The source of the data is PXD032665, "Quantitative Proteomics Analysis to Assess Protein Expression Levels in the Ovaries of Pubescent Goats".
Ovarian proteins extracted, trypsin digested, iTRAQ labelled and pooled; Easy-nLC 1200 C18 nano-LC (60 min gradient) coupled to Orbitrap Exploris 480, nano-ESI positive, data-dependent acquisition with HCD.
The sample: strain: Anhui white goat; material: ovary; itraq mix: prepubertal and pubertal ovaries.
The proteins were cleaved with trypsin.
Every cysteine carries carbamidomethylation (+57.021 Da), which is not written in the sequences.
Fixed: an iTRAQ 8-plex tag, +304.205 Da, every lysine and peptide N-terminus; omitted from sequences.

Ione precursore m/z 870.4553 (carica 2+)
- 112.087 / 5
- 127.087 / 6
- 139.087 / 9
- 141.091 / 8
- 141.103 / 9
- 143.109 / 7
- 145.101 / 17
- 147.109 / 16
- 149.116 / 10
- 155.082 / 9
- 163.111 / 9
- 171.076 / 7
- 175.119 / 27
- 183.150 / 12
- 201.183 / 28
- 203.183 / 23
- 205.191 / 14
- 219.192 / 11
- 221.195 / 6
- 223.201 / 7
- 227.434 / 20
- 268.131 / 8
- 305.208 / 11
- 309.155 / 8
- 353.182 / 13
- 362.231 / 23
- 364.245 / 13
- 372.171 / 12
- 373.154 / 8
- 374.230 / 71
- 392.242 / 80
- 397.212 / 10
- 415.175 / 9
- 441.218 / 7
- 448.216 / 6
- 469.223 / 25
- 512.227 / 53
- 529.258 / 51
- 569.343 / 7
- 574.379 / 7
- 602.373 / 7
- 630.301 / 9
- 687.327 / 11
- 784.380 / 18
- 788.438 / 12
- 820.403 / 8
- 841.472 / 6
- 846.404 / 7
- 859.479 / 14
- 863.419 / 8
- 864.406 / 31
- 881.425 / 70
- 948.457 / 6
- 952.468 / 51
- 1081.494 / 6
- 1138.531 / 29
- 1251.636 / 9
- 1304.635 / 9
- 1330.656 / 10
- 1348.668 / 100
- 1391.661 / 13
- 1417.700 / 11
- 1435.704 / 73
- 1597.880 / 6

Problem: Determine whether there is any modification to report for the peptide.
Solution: None.

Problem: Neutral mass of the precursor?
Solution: 1738.896 Da, from (m/z − 1.00728) × 2.

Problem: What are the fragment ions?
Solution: y1 +R at 175.119, y4 +PPC at 529.258, y5 +T at 630.301, y6 +G at 687.327, y7 +P at 784.380, y8 +P at 881.425, y8^2 at 441.218, y9 +A at 952.468, y10 +E at 1081.494, y11 +G at 1138.531, y12 +L at 1251.636, y13 +P at 1348.668, b1 +S at 392.242, b3 +PL at 602.373, b5 +GE at 788.438, b6 +A at 859.479, y3-NH3 at 415.175, y4-NH3 at 512.227, y8-H2O at 863.419, y8-NH3 at 864.406, y13-H2O at 1330.656, b6-H2O at 841.472, a1 at 364.245, a3 at 574.379, int PG-CO at 127.087, int PG at 155.082, int PPGT at 353.182, R-NH3 immonium at 112.087

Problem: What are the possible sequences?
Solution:
#1 SPLGEAPPGTPPCR (99%)

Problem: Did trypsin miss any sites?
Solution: It has none.

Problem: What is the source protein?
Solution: Zinc finger protein 428 (A0A8C2XVY3), residues 149 to 162 (other genes whose proteins hold it: 2).

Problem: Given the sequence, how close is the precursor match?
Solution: -1.1 ppm, based on a calculated m/z of 870.4562.

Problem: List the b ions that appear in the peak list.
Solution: b1, b3, b5 and b6.